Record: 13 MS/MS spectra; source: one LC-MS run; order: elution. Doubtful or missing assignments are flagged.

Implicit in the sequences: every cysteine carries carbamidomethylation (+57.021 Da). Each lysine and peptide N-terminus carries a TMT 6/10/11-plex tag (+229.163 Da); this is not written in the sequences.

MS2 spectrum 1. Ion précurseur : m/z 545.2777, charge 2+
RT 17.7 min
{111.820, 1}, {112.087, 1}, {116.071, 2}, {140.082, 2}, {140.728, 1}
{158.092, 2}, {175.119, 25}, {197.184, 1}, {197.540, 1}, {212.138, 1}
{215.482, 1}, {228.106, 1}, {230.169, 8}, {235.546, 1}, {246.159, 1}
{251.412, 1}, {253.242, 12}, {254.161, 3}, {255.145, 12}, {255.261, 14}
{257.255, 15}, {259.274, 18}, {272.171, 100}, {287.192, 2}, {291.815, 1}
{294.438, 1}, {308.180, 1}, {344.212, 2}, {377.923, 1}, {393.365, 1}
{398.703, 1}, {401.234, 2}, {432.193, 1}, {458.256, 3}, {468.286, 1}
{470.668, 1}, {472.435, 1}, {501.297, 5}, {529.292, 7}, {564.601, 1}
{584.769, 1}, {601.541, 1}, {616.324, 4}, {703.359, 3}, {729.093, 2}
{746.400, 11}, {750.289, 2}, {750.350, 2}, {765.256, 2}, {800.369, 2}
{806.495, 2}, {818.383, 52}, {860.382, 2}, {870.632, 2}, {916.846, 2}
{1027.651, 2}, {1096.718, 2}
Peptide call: GGGGASSDPR
Confidence: high, 99%
Could also be: nothing close
Calculated mass: 1088.5413 Da | Precursor error: -0.5 ppm | Precursor neutral mass: 1088.541 Da
Ions assigned: 175.12 -> y1, 272.17 -> y2, 287.19 -> b1, 344.21 -> b2, 401.23 -> b3, 458.26 -> b4, 529.29 -> b5, 616.32 -> b6, 703.36 -> b7, 818.38 -> b8, 158.09 -> y1-NH3, 254.16 -> y2-H2O, 255.15 -> y2-NH3, 800.37 -> b8-H2O, 501.30 -> a5, 112.09 -> imm. R-NH3, 230.17 -> tag ion

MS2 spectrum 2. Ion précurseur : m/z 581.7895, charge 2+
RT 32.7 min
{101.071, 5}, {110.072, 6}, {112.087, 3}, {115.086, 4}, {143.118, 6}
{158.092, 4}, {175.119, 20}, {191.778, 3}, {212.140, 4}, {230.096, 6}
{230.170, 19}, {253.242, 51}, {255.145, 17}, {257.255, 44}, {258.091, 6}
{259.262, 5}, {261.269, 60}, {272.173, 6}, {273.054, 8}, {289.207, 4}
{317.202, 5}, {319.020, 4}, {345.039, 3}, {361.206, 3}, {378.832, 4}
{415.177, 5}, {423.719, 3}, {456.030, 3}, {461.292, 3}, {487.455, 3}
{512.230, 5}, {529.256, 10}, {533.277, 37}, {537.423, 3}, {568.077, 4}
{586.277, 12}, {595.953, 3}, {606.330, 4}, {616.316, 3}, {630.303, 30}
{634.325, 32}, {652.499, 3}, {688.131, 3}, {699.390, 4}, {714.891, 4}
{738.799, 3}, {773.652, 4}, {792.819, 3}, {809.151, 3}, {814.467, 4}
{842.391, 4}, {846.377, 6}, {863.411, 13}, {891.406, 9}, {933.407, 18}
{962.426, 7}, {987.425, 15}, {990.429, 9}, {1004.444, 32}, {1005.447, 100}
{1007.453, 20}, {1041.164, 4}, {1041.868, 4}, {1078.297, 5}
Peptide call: STDTPCPR
Confidence: high, 98%
Could also be: nothing close
Calculated mass: 1161.5651 Da | Precursor error: -0.6 ppm | Precursor neutral mass: 1161.564 Da
Ions assigned: 175.12 -> y1, 272.17 -> y2, 529.26 -> y4, 630.30 -> y5, 846.38 -> y7, 317.20 -> b1, 533.28 -> b3, 634.33 -> b4, 891.41 -> b6, 158.09 -> y1-NH3, 255.15 -> y2-NH3, 415.18 -> y3-NH3, 512.23 -> y4-NH3, 616.32 -> b4-H2O, 289.21 -> a1, 606.33 -> a4, 863.41 -> a6, 112.09 -> imm. R-NH3, 230.17 -> tag ion

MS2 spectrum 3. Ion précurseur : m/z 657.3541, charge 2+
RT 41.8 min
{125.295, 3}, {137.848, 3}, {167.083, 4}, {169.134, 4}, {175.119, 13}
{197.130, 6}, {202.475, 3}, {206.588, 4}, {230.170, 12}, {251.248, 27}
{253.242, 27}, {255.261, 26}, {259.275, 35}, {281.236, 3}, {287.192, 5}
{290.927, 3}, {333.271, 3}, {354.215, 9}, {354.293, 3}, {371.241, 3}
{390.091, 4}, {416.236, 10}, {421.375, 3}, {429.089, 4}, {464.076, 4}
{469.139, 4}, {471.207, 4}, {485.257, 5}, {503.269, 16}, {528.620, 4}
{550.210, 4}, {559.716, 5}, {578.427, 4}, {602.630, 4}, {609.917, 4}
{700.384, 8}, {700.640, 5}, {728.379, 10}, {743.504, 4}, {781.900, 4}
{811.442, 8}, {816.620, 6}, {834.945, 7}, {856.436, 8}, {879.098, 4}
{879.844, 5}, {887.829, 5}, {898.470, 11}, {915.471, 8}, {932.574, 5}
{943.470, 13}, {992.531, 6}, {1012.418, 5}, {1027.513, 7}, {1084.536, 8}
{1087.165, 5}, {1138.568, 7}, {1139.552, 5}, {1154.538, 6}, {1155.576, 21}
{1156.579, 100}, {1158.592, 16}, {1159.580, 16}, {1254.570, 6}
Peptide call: GESPQAGSPVR
Confidence: high, 99%
Could also be: nothing close
Calculated mass: 1312.6938 Da | Precursor error: -0.1 ppm | Precursor neutral mass: 1312.694 Da
Ions assigned: 175.12 -> y1, 371.24 -> y3, 811.44 -> y8, 898.47 -> y9, 1027.51 -> y10, 287.19 -> b1, 416.24 -> b2, 503.27 -> b3, 728.38 -> b5, 856.44 -> b7, 943.47 -> b8, 354.22 -> y3-NH3, 485.26 -> b3-H2O, 700.38 -> a5, 915.47 -> a8, 230.17 -> tag ion

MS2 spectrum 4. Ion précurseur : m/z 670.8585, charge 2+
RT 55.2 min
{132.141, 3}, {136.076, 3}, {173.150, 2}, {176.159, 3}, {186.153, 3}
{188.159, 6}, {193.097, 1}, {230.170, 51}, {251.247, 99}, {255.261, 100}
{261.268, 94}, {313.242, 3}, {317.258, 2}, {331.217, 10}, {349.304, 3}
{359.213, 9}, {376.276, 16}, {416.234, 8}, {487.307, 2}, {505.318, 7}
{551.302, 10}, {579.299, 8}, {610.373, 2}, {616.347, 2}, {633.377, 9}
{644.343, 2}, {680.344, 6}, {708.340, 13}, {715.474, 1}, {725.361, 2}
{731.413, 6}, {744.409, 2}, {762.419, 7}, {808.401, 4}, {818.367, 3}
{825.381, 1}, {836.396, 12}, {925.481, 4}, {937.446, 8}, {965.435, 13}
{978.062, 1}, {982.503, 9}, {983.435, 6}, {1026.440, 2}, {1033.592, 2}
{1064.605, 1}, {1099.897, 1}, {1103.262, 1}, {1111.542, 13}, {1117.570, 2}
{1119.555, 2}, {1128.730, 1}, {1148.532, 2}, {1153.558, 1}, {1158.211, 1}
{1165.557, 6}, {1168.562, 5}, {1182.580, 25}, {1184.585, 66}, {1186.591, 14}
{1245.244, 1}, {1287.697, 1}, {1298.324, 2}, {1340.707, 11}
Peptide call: EGYEQEK
Confidence: high, 99%
Could also be: nothing close
Calculated mass: 1339.7025 Da | Precursor error: -0.1 ppm | Precursor neutral mass: 1339.702 Da
Ions assigned: 376.28 -> y1, 505.32 -> y2, 633.38 -> y3, 762.42 -> y4, 925.48 -> y5, 982.50 -> y6, 359.21 -> b1, 416.23 -> b2, 579.30 -> b3, 708.34 -> b4, 836.40 -> b5, 965.44 -> b6, 487.31 -> y2-H2O, 616.35 -> y3-NH3, 744.41 -> y4-H2O, 331.22 -> a1, 551.30 -> a3, 680.34 -> a4, 808.40 -> a5, 937.45 -> a6, 1340.71 -> parent, 136.08 -> imm. Y, 230.17 -> tag ion

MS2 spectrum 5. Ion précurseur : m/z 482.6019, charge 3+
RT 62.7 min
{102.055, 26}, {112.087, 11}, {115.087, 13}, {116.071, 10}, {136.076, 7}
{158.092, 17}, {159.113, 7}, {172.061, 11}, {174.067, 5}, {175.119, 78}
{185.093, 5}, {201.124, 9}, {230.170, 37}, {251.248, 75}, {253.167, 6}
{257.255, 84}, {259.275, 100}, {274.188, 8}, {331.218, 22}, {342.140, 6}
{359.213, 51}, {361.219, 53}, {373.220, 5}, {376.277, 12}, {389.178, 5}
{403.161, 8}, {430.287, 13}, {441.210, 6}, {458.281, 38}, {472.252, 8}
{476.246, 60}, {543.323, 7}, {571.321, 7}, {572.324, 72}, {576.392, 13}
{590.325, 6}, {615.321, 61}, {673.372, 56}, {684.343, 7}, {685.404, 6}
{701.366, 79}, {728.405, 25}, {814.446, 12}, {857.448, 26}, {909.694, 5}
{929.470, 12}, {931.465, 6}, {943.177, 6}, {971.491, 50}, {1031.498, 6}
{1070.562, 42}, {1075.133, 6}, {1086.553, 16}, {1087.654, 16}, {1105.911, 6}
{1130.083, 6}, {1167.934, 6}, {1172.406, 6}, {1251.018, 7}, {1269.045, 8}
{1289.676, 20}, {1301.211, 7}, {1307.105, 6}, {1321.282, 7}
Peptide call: EVNEIRDSVR
Confidence: high, 99%
Could also be: nothing close
Calculated mass: 1444.7837 Da | Precursor error: +0.1 ppm | Precursor neutral mass: 1444.784 Da
Ions assigned: 175.12 -> y1, 274.19 -> y2, 361.22 -> y3, 476.25 -> y4, 373.22 -> y6++, 359.21 -> b1, 458.28 -> b2, 572.32 -> b3, 701.37 -> b4, 814.45 -> b5, 158.09 -> y1-NH3, 615.32 -> y5-NH3, 728.41 -> y6-NH3, 857.45 -> y7-NH3, 971.49 -> y8-NH3, 1070.56 -> y9-NH3, 684.34 -> b4-NH3, 331.22 -> a1, 430.29 -> a2, 673.37 -> a4, 472.25 -> internal IRDS, 102.06 -> imm. E, 112.09 -> imm. R-NH3, 230.17 -> tag ion

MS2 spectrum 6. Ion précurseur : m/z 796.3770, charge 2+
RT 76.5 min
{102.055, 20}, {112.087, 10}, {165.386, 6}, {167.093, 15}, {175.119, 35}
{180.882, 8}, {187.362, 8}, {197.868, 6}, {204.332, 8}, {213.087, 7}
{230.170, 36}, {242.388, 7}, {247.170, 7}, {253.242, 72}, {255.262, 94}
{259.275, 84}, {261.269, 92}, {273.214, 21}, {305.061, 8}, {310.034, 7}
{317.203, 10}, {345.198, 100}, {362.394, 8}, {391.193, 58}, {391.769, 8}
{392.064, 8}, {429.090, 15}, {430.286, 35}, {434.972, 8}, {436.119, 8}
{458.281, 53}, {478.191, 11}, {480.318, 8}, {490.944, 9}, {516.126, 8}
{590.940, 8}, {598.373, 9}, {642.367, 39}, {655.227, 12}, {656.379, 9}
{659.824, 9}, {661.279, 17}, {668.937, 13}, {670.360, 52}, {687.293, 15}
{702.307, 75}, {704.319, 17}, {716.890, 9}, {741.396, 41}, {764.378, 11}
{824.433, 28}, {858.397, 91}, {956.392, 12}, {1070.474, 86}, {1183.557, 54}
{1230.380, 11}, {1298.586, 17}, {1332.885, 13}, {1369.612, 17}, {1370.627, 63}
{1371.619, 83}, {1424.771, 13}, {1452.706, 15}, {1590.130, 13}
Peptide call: DLPDAM[Oxidation]PTDSER
Confidence: high, 99%
Could also be: nothing close
Calculated mass: 1590.7398 Da | Precursor error: -0.2 ppm | Precursor neutral mass: 1590.739 Da
Ions assigned: 175.12 -> y1, 391.19 -> y3, 704.32 -> y6, 345.20 -> b1, 458.28 -> b2, 670.36 -> b4, 741.40 -> b5, 687.29 -> y6-NH3, 858.40 -> y8-CH4SO, 1070.47 -> y10-CH4SO, 824.43 -> b6-CH4SO, 1183.56 -> b9-H2O, 317.20 -> a1, 430.29 -> a2, 642.37 -> a4, 764.38 -> parent-CH4SO++, 102.06 -> imm. E, 112.09 -> imm. R-NH3, 230.17 -> tag ion

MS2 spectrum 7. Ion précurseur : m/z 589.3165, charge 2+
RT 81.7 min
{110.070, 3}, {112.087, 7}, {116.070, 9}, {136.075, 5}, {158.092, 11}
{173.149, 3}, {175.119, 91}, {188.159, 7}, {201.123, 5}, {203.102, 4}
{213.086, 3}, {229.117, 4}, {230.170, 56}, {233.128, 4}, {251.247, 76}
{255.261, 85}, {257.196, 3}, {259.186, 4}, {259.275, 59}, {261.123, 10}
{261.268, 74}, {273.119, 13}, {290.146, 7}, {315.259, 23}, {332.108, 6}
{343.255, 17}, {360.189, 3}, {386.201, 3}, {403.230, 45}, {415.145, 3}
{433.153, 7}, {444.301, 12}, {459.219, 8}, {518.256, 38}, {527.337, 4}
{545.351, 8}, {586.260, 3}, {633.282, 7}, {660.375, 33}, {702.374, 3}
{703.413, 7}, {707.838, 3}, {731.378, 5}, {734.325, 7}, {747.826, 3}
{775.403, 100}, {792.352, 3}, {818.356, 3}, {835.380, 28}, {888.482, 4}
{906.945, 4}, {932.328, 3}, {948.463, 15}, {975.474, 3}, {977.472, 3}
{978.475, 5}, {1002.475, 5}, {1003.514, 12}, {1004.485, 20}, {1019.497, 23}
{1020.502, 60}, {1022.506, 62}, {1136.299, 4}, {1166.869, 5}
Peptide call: LTTDDIDR
Confidence: high, 99%
Could also be: nothing close
Calculated mass: 1176.6189 Da | Precursor error: -0.4 ppm | Precursor neutral mass: 1176.618 Da
Ions assigned: 175.12 -> y1, 290.15 -> y2, 403.23 -> y3, 518.26 -> y4, 633.28 -> y5, 734.33 -> y6, 835.38 -> y7, 343.26 -> b1, 444.30 -> b2, 545.35 -> b3, 660.38 -> b4, 775.40 -> b5, 888.48 -> b6, 1003.51 -> b7, 158.09 -> y1-NH3, 273.12 -> y2-NH3, 386.20 -> y3-NH3, 818.36 -> y7-NH3, 527.34 -> b3-H2O, 315.26 -> a1, 201.12 -> internal DI-CO, 203.10 -> internal TT, 229.12 -> internal DI, 332.11 -> internal TDD, 433.15 -> internal TTDD, 112.09 -> imm. R-NH3, 230.17 -> tag ion

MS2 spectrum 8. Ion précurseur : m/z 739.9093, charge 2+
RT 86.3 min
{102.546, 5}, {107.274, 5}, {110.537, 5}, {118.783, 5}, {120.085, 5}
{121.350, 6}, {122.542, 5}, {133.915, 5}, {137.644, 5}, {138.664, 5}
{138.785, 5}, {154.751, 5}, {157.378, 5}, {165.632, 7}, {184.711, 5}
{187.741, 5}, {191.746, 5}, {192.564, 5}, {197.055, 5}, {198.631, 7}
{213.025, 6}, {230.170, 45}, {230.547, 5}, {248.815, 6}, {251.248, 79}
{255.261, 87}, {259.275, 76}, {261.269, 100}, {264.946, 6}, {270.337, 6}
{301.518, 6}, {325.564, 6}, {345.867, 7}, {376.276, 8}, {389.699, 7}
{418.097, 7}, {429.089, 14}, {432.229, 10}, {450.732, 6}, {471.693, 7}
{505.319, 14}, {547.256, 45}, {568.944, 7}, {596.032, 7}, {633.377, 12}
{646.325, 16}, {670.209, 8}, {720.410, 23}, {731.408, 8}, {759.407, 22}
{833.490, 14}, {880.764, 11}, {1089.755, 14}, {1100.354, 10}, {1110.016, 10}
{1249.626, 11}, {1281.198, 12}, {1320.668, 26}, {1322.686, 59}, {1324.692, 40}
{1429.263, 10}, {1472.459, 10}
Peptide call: SDDVLSQEK
Confidence: high, 99%
Could also be: nothing close
Calculated mass: 1477.8030 Da | Precursor error: +0.7 ppm | Precursor neutral mass: 1477.804 Da
Ions assigned: 376.28 -> y1, 505.32 -> y2, 633.38 -> y3, 720.41 -> y4, 833.49 -> y5, 432.23 -> b2, 547.26 -> b3, 646.33 -> b4, 759.41 -> b5, 230.17 -> tag ion

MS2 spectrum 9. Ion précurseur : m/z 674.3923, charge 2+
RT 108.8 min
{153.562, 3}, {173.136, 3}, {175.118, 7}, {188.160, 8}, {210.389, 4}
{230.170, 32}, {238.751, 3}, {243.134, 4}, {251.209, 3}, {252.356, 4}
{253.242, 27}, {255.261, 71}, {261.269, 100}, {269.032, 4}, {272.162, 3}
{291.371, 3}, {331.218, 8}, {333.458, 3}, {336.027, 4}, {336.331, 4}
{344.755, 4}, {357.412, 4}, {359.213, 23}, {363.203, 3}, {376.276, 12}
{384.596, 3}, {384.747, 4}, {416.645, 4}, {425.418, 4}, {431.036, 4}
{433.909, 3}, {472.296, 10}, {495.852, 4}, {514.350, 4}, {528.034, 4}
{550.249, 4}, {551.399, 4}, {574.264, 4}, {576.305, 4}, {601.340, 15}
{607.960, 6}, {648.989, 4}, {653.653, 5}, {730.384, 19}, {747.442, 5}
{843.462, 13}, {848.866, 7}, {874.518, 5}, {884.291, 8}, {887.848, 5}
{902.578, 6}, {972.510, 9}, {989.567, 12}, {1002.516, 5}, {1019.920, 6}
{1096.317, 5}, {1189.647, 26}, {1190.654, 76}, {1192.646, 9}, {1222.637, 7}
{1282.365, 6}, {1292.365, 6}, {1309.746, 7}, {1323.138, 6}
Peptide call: ELEELEK
Confidence: low, 45%
Could also be: EIEELEK [low, 45%]
Precursor neutral mass: 1346.770 Da
Ions assigned (best match): 376.28 -> y1, 747.44 -> y4, 989.57 -> y6, 359.21 -> b1, 472.30 -> b2, 601.34 -> b3, 730.38 -> b4, 843.46 -> b5, 972.51 -> b6, 331.22 -> a1, 230.17 -> tag ion

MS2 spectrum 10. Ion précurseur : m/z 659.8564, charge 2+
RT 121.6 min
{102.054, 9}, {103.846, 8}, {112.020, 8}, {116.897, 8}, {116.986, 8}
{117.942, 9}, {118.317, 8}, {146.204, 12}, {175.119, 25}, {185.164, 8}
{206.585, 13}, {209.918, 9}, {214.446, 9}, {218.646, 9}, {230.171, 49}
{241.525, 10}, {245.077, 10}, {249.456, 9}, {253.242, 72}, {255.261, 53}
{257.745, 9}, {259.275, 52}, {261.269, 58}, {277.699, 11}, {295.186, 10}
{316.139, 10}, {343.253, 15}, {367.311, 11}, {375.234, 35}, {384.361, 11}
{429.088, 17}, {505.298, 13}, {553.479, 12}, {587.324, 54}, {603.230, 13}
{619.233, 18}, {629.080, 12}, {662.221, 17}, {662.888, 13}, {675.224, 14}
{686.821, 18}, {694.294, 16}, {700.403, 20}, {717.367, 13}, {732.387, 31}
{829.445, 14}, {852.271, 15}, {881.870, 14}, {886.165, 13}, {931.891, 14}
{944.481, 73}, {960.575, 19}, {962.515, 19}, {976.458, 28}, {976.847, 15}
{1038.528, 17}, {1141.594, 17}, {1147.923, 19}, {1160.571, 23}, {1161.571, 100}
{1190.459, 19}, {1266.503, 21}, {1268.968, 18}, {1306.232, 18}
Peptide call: IEDLEDTVR
Confidence: high, 98%
Could also be: nothing close
Calculated mass: 1317.6979 Da | Precursor error: +0.3 ppm | Precursor neutral mass: 1317.698 Da
Ions assigned: 175.12 -> y1, 375.23 -> y3, 732.39 -> y6, 976.46 -> y8, 343.25 -> b1, 587.32 -> b3, 700.40 -> b4, 829.45 -> b5, 944.48 -> b6, 102.05 -> imm. E, 230.17 -> tag ion

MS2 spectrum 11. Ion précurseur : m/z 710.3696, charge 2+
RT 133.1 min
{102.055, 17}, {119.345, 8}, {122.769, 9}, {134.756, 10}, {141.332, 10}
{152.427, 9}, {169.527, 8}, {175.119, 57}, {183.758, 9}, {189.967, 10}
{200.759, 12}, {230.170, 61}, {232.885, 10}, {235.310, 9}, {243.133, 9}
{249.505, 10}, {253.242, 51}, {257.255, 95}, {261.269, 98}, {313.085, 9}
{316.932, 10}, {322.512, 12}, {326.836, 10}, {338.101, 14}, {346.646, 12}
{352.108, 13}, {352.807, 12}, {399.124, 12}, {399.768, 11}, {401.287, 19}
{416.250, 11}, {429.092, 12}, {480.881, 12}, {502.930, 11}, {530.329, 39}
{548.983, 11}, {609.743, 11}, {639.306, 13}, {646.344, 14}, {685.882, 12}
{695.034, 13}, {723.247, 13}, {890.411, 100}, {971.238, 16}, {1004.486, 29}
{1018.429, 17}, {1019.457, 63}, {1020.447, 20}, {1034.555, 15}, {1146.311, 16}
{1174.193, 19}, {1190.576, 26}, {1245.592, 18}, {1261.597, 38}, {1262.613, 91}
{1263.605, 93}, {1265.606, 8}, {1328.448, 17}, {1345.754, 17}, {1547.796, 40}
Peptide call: WTEEDELLR
Confidence: fairly high, 95%
Could also be: nothing close
Calculated mass: 1418.7244 Da | Precursor error: +0.1 ppm | Precursor neutral mass: 1418.725 Da
Ions assigned: 175.12 -> y1, 401.29 -> y3, 530.33 -> y4, 1004.49 -> y8, 416.25 -> b1, 646.34 -> b3, 890.41 -> b5, 1019.46 -> b6, 102.06 -> imm. E, 230.17 -> tag ion

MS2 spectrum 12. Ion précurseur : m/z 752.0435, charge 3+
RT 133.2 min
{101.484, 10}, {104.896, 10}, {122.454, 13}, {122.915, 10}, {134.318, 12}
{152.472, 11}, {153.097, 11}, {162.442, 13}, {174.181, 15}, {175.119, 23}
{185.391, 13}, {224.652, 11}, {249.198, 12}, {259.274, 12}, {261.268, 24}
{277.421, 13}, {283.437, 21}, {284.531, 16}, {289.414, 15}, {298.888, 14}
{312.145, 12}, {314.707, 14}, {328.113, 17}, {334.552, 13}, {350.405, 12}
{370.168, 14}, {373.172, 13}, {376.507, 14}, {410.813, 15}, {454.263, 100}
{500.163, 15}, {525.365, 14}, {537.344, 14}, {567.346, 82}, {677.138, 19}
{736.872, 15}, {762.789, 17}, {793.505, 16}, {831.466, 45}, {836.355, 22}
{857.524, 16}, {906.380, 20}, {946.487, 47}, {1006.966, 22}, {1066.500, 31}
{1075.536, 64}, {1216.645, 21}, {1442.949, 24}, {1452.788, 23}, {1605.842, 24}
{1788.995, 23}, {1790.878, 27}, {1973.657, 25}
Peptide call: SHLPDDGDLEDLNSLTQR
Confidence: fairly high, 90%
Could also be: nothing close
Calculated mass: 2253.1076 Da | Precursor error: +0.5 ppm | Precursor neutral mass: 2253.109 Da
Ions assigned: 175.12 -> y1, 831.47 -> y7, 946.49 -> y8, 1075.54 -> y9, 454.26 -> b2, 567.35 -> b3, 1066.50 -> b8, 328.11 -> internal PDD, 500.16 -> internal PDDGD

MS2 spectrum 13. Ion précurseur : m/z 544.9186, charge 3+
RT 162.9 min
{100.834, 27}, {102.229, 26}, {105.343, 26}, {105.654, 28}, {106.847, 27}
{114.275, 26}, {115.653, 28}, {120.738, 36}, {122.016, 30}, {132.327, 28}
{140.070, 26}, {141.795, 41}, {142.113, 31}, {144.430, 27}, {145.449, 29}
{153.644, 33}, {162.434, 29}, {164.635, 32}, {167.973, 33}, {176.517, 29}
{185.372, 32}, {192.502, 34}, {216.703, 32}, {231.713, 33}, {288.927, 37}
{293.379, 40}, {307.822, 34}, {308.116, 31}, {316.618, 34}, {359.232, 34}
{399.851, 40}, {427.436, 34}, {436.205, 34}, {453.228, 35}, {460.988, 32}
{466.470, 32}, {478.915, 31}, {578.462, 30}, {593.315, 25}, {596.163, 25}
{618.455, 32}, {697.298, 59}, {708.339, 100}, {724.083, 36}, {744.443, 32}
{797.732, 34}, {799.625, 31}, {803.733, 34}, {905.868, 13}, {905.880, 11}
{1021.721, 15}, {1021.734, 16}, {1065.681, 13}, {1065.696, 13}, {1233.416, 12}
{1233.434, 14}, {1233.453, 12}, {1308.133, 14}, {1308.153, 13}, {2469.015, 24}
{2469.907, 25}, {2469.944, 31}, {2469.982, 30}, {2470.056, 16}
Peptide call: FTDDEVDEMFR
Confidence: fairly high, 90%
Could also be: nothing close
Calculated mass: 1631.7340 Da | Precursor error: -0.0 ppm | Precursor neutral mass: 1631.734 Da
Ions assigned: 453.23 -> y3, 697.30 -> y5, 593.32 -> b3, 708.34 -> b4, 436.21 -> y3-NH3

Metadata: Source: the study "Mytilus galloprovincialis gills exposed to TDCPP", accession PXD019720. The material is from Mytilus galloprovincialis. The protease used was trypsin. Instrument used: LTQ Orbitrap Elite.